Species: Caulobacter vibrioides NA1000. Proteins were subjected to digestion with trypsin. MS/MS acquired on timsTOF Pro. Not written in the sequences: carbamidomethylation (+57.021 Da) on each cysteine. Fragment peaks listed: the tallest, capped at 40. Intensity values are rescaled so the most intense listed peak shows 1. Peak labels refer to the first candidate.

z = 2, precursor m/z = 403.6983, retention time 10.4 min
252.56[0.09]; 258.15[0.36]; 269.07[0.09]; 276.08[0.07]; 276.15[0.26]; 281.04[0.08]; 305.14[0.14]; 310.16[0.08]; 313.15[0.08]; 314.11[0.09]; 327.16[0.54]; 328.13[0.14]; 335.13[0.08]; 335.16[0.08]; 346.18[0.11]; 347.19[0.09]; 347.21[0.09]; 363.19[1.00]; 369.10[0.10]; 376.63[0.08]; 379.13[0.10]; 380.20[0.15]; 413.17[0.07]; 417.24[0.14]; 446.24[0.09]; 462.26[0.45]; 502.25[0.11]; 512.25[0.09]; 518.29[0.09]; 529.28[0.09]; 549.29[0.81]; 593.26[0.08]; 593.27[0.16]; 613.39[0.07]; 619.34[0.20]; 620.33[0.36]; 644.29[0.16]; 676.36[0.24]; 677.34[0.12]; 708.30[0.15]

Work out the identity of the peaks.
258.15  y2-H2O
276.15  y2
363.19  y3
462.26  y4
549.29  y5
620.33  y6
677.34  y7

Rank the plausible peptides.
EGASVSEK
Assignment confidence: almost certain

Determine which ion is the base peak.
The ion y3 accounts for m/z 363.19: the last 3 residues (SEK), charge 1+.

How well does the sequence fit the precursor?
The calculated value is m/z 403.6982, and the resulting error is +0.4 ppm.

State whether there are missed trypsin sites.
Missed cleavages: none.

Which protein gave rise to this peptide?
Lysozyme (spmX, A0A0H3C9Y4), residues 45 to 52.